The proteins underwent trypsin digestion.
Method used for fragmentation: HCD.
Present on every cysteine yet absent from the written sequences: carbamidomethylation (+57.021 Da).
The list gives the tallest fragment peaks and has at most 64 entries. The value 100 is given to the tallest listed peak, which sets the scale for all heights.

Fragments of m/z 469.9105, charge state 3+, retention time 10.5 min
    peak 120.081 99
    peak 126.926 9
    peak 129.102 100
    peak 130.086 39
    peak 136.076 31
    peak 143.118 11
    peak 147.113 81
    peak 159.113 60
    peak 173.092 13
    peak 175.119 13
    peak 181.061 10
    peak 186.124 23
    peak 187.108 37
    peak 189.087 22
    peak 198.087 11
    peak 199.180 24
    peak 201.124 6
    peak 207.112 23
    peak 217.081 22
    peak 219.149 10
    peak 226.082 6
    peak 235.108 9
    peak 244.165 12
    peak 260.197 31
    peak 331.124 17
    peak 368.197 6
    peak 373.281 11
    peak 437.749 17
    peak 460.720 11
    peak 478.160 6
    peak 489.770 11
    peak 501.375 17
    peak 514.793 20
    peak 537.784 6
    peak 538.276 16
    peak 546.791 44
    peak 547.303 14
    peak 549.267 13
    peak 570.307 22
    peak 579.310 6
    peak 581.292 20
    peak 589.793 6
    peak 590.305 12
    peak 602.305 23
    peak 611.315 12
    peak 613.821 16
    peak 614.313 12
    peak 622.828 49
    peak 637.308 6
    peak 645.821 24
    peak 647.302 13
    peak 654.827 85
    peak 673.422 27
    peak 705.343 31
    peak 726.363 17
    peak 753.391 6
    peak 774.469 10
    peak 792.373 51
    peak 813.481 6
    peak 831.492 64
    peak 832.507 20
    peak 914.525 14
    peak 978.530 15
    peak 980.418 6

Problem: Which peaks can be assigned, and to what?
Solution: 147.11 y1, 260.20 y2, 373.28 y3, 501.38 y4, 673.42 y6, 774.47 y7, 831.49 y8, 978.53 y9, 489.77 y9++, 546.79 y10++, 611.32 y11++, 654.83 y12++, 187.11 b2, 129.10 y1-H2O, 130.09 y1-NH3, 813.48 y8-H2O, 914.53 y9-CH4SO, 514.79 y10-CH4SO++, 537.78 y10-H2O++, 538.28 y10-NH3++, 579.31 y11-CH4SO++, 602.31 y11-H2O++, 622.83 y12-CH4SO++, 645.82 y12-H2O++, 159.11 a2, 189.09 int(SE-CO), 217.08 int(SE), 331.12 int(SEN), 478.16 int(SENM(+15.99))

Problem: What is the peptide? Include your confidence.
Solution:
  VSENM(+15.99)GTGDKLLK (99%)